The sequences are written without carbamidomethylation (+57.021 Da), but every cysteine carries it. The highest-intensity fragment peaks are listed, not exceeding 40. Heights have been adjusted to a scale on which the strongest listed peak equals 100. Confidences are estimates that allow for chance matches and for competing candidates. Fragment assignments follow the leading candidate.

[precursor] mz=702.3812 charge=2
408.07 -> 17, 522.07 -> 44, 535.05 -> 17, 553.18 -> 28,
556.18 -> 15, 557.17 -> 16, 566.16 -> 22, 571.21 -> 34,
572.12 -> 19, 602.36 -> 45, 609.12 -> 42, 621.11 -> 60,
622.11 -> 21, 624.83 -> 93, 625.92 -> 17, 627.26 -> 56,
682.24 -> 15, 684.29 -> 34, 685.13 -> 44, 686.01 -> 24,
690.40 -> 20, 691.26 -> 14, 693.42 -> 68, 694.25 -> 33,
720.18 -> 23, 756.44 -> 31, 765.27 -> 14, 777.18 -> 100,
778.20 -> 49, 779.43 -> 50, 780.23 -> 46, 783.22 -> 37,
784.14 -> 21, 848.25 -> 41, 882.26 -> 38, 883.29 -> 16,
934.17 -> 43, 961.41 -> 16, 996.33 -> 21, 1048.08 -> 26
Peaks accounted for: 408.07 -> y4, 522.07 -> y5, 556.18 -> b5, 602.36 -> y12^2, 609.12 -> b6-H2O, 621.11 -> y6, 622.11 -> y6 13C, 627.26 -> b6, 684.29 -> b7, 693.42 -> prec-H2O^2, 720.18 -> y7, 765.27 -> b8-H2O, 777.18 -> y8, 778.20 -> y8 13C, 783.22 -> b8, 784.14 -> b8 13C, 848.25 -> y9, 882.26 -> b9, 883.29 -> b9 13C, 961.41 -> y10, 996.33 -> b10
Best candidate: TVLELAGVVNGM[Oxidation]GK
Confidence in the match: 99%
Runners-up: none found
Precursor mass error: -0.8 ppm | Bonds covered: 8 of 13 | Protein's organism: Ceratopteris richardii | Measured neutral mass: 1402.748 Da

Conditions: Sample organism: Ceratopteris richardii. The enzyme used for digestion was trypsin. Run on Orbitrap Fusion. Fragment m/z values are accurate only to about 0.5.